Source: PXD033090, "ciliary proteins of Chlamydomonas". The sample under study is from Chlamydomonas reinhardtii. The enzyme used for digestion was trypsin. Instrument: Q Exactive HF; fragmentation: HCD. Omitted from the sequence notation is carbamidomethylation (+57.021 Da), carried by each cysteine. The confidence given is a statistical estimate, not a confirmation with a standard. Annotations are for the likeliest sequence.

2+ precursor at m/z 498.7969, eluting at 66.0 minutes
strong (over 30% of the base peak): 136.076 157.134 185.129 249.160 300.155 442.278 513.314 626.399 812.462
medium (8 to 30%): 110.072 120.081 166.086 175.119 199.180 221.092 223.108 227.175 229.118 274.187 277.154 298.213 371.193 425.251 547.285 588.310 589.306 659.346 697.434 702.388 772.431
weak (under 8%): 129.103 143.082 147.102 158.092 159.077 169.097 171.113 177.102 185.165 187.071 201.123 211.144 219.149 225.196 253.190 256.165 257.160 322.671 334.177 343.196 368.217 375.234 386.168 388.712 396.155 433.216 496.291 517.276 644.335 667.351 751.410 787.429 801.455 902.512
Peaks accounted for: y1 = 175.119; y2 = 274.187; y4 = 442.278; y5 = 513.314; y5++ = 257.160; y6 = 626.399; y7 = 697.434; y8 = 812.462; b2 = 185.129; b3 = 300.155; b4 = 371.193; y1-NH3 = 158.092; y4-NH3 = 425.251; y5-NH3 = 496.291; a2 = 157.134; a4 = 343.196; int(DA-CO) = 159.077; int(AP) = 169.097; int(AV) = 171.113; int(DA) = 187.071; int(LD-CO) = 201.123; int(LD) = 229.118; int(ALA) = 256.165
Assignment: ALDALAPAVR
Posterior probability: 0.99
Calculated monoisotopic mass: 995.5764 Da
Mass error: +2.9 ppm
Share of listed intensity explained: 54%
Bonds covered: 7 of 9
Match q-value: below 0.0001
Observed mass: 995.579 Da